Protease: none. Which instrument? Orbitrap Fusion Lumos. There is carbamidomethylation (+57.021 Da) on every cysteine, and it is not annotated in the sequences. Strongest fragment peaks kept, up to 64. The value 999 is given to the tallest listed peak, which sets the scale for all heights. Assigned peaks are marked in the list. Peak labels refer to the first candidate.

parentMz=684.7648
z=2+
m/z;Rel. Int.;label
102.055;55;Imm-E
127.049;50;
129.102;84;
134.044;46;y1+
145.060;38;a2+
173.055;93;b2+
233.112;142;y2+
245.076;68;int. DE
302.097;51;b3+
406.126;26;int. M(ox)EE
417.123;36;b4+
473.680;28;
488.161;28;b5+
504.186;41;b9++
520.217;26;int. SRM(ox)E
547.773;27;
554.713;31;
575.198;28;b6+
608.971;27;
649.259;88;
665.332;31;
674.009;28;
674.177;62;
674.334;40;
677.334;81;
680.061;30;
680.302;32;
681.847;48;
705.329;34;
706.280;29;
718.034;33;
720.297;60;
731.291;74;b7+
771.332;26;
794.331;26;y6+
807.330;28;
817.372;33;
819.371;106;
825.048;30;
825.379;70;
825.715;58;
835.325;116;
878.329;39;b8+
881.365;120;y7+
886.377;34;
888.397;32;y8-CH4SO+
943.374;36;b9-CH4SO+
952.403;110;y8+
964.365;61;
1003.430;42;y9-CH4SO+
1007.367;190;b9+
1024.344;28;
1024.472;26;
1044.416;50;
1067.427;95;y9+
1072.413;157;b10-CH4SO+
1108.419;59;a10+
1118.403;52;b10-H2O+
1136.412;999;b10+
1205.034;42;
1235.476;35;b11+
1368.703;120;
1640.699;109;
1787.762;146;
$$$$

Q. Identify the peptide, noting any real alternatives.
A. GDEDASRM(ox)EEVD
Confidence: almost certain